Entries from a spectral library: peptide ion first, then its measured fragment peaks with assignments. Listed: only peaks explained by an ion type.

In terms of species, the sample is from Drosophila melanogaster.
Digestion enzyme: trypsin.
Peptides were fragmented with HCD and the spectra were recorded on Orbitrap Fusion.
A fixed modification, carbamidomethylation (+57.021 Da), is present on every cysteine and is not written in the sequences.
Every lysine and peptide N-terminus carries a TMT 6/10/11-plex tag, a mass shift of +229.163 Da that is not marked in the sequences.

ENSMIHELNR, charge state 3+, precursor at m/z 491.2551
110.071	100	imm. H
112.087	6	imm. R-NH3
175.118	28	y(1)
230.170	45	whole tag
267.108	11	HE internal
272.135	13	y(2)-NH3
334.678	7	y(5)++
359.213	14	b(1)
402.245	18	y(3)
473.255	20	b(2)
531.287	13	y(4)
532.291	31	a(3)
560.286	49	b(3)
649.320	7	b(9)++
668.345	10	y(5)
691.328	14	b(4)
Probability: 99%

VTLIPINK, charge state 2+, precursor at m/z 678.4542
230.169	91	whole tag
301.242	21	a(1)
329.239	22	b(1)
376.275	26	y(1)
430.286	36	b(2)
490.318	25	y(2)
515.375	15	a(3)
525.359	13	b(3)-H2O
543.370	75	b(3)
603.401	6	y(3)
628.460	10	a(4)
656.454	49	b(4)
700.455	100	y(4)
813.540	14	y(5)
1027.671	7	y(7)
Probability: 99%

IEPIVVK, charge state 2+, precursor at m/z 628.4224
183.149	5	PI-CO internal
211.144	10	PI internal
230.170	100	whole tag
310.212	10	PIV internal
315.259	33	a(1)
322.176	1	EPI-H2O internal
340.186	3	EPI internal
343.254	37	b(1)
376.275	42	y(1)
409.281	3	PIVV internal
439.256	2	EPIV internal
444.302	17	a(2)
472.296	52	b(2)
475.344	34	y(2)
569.349	7	b(3)
574.412	26	y(3)
619.417	1	precursor-H2O++
654.438	10	a(4)
682.433	19	b(4)
687.496	5	y(4)
753.504	6	a(5)
781.501	20	b(5)
784.548	50	y(5)
880.569	10	b(6)
895.580	7	y(6)-H2O
913.591	16	y(6)
Probability: 99%

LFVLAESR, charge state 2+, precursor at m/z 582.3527
112.087	13	imm. R-NH3
120.081	7	imm. F
157.133	3	LA-CO internal
158.092	20	y(1)-NH3
175.119	54	y(1)
185.128	11	LA internal
201.087	7	AE internal
217.081	3	ES internal
219.149	6	FV-CO internal
230.170	87	whole tag
244.140	4	y(2)-H2O
245.124	22	y(2)-NH3
247.144	12	FV internal
262.150	100	y(2)
284.196	3	VLA internal
315.259	28	a(1)
343.254	42	b(1)
360.227	12	FVL internal
374.167	4	y(3)-NH3
391.194	3	y(3)
431.265	6	FVLA internal
445.204	5	y(4)-NH3
462.230	8	y(4)
462.328	9	a(2)
490.322	56	b(2)
558.288	5	y(5)-NH3
561.395	13	a(3)
573.347	7	precursor-H2O++
575.313	16	y(5)
589.390	83	b(3)
674.382	16	y(6)
674.479	6	a(4)
702.474	58	b(4)
773.511	36	b(5)
804.427	3	y(7)-NH3
821.451	43	y(7)
874.562	4	a(6)
902.553	20	b(6)
Probability: 99%